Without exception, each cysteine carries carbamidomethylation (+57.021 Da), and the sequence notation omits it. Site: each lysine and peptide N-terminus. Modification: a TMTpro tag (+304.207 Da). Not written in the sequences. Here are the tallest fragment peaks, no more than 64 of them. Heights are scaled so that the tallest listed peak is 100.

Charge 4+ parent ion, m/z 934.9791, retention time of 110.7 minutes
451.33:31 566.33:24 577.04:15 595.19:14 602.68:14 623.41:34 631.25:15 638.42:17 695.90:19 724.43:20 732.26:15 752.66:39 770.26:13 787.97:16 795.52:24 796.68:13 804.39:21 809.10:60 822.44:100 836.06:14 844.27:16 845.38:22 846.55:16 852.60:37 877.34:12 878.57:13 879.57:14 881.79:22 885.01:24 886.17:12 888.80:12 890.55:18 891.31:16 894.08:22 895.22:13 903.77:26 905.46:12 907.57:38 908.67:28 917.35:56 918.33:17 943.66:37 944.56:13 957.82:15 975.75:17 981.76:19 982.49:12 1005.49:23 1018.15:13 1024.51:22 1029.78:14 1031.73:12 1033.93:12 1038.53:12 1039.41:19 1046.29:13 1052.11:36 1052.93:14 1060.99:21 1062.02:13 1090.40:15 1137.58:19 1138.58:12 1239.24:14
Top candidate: GAIDEDVAEADIISTVEFNYSGDLLATGDK
Reliability: highly likely, 90%
Mods: only the fixed ones
Formula: C151[13C]14H260N34[15N]4O59
Theoretical neutral mass: 3735.8864 Da
Mass error: +0.2 ppm
Bonds covered: 8 of 29
From protein: Serine/threonine-protein phosphatase 2A 55 kDa regulatory subunit B delta isoform (PPP2R2D, Q66LE6)
Residues: 25-54
Taxon: Homo sapiens
Neutral mass: 3735.887 Da
Order taken from the database: G1-D6, V7-I13, T15-L25
Assigned peaks:
451.33,y1
566.33,y2
623.41,y3
724.43,y4
795.52,y5
1060.99,y17 2+
905.46,b6
809.10,b13 2+
852.60,b14 2+
890.55,y6-H2O
1052.11,y17-H2O 2+
894.08,b15-H2O 2+
943.66,b16-H2O 2+
796.68,y5 iso1

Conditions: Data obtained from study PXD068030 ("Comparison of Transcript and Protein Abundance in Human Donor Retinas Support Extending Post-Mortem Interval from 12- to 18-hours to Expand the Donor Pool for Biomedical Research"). Taxon: Homo sapiens. The sample: material: retina (macular punch inferior to fovea); mixed in multiplex: post-mortem interval 12 h and 18 h, 7 donors; fraction: high pH fraction 22% acetonitrile. Digestion enzyme: trypsin. Fragmentation was carried out by CID, with Orbitrap Eclipse as the instrument. Fragment tolerance: 0.5 m/z.